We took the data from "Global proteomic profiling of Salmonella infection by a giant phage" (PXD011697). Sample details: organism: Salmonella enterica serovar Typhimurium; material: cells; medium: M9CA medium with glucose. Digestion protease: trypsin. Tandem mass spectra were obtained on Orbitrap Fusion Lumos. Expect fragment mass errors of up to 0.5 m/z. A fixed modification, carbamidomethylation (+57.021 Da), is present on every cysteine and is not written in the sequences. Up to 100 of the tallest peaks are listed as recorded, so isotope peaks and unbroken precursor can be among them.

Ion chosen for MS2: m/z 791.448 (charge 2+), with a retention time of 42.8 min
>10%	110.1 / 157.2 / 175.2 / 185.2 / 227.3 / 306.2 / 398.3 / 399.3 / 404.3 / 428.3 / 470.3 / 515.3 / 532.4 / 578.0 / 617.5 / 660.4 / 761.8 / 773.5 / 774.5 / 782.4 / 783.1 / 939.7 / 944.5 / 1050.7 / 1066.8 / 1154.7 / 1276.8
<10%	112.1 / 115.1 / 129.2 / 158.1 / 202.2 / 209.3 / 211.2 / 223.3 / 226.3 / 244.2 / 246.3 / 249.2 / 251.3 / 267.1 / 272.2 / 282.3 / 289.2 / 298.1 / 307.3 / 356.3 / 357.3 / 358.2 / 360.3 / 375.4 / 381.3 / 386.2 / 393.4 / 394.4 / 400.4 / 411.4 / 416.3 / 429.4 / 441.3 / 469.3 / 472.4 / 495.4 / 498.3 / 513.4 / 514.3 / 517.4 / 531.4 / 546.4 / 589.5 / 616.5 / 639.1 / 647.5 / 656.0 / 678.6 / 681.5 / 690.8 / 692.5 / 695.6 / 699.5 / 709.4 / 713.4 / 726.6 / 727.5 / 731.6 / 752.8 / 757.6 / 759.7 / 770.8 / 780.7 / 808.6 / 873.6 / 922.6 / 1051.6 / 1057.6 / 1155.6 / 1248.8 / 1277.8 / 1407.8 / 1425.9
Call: LASRPLAVNKPEMR
Probability correct: 0.99
Molecular formula: C68H120N22O19S
Calculated monoisotopic mass: 1580.8821 Da
Precursor neutral mass: 1580.881 Da
Interpreted peaks: 157.2 [a(2) or y(1)-H2O] | 175.2 [y(1)] | 185.2 [b(2)] | 244.2 [a(3)] | 272.2 [b(3)] | 289.2 [y(2)-NH3] | 306.2 [y(2)] | 411.4 [b(4)-NH3] | 428.3 [b(4)] | 429.4 [b(4) iso1] | 514.3 [y(4)-H2O] | 515.3 [y(4)-NH3] | 532.4 [y(4)] | 578.0 [y(10) 2+] | 656.0 [y(11) 2+] | 660.4 [y(5)] | 681.5 [a(7)] | 692.5 [b(7)-NH3] | 699.5 [y(12) 2+] | 774.5 [y(6)] | 782.4 [parent-H2O 2+] | 808.6 [b(8)] | 873.6 [y(7)] | 922.6 [b(9)] | 944.5 [y(8)] | 1050.7 [b(10)] | 1051.6 [b(10) iso1] | 1057.6 [y(9)] | 1154.7 [y(10)] | 1155.6 [y(10) iso1] | 1248.8 [a(12)] | 1276.8 [b(12)] | 1277.8 [b(12) iso1] | 1407.8 [b(13)]